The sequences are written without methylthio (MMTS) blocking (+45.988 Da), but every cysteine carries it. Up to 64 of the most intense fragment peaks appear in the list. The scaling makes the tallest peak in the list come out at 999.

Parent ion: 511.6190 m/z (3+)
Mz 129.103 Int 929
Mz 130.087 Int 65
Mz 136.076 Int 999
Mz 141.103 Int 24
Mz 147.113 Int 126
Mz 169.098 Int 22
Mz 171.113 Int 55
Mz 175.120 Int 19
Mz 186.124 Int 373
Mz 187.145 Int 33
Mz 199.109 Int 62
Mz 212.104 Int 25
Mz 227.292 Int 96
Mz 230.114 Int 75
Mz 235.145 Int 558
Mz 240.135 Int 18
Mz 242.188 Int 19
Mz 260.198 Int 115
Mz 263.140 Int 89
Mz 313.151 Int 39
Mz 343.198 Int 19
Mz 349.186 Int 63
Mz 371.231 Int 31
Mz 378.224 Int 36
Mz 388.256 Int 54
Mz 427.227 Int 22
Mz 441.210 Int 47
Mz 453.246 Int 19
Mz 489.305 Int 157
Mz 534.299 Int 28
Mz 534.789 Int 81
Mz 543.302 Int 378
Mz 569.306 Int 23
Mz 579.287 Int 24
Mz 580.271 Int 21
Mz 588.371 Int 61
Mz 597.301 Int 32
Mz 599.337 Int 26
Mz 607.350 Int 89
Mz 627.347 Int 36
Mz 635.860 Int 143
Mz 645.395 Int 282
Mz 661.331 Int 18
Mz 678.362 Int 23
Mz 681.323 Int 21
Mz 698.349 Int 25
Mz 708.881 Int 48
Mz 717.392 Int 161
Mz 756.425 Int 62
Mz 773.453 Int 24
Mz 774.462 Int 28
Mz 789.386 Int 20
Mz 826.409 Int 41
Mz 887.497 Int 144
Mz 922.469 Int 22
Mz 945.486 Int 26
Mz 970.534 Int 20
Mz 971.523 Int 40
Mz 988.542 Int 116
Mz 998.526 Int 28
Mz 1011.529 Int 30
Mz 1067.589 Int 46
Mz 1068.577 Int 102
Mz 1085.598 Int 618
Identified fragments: 147.11 (y(1) +K) | 260.20 (y(2) +L) | 388.26 (y(3) +Q) | 489.31 (y(4) +T) | 588.37 (y(5) +V) | 645.40 (y(6) +G) | 773.45 (y(7) +Q) | 887.50 (y(8) +N) | 988.54 (y(9) +T) | 1085.60 (y(10) +P) | 543.30 (y(10)++) | 607.35 (y(11)++ +K) | 635.86 (y(12)++ +G) | 717.39 (y(13)++ +Y) | 263.14 (b(2) +VY) | 945.49 (b(9)) | 129.10 (y(1)-H2O) | 130.09 (y(1)-NH3) | 242.19 (y(2)-H2O) | 371.23 (y(3)-NH3) | 756.43 (y(7)-NH3) | 378.22 (y(7)-H2O++) | 970.53 (y(9)-H2O) | 971.52 (y(9)-NH3) | 1067.59 (y(10)-H2O) | 1068.58 (y(10)-NH3) | 534.30 (y(10)-H2O++) | 534.79 (y(10)-NH3++) | 627.35 (y(12)-NH3++) | 708.88 (y(13)-NH3++) | 235.15 (a(2)) | 171.11 (int(PT-CO)) | 186.12 (int(GK)) | 199.11 (int(PT)) | 212.10 (int(TQ-H2O)) | 230.11 (int(TQ)) | 313.15 (int(PTN)) | 343.20 (int(TQL)) | 349.19 (int(YGK)) | 441.21 (int(PTNQ)) | 597.30 (int(PTNQGV)) | 136.08 (Imm-Y)
Suggested sequence: VYGKPTNQGVTQLK (prob. 99%)
Cleavages seen: 13 of 13; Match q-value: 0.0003; Observed mass: 1531.835 Da; Termini: one end was not made by the enzyme; Order taken from the database: none

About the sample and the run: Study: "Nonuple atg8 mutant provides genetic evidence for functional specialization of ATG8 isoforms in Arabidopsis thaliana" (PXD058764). Organism: Arabidopsis thaliana. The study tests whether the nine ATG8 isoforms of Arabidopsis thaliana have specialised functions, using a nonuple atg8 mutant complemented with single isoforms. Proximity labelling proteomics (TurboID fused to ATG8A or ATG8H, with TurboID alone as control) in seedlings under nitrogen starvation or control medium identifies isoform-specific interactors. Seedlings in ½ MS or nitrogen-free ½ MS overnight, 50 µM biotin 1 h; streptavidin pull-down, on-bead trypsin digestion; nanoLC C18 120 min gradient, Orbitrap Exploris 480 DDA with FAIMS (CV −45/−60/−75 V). Conditions of this sample: strain: Col-0; material: seedlings, 7-day-old; extract: streptavidin pull-down of biotinylated proteins, on-bead trypsin digest. For digestion, trypsin was used. Precursors were fragmented using HCD; instrument: Orbitrap Exploris 480.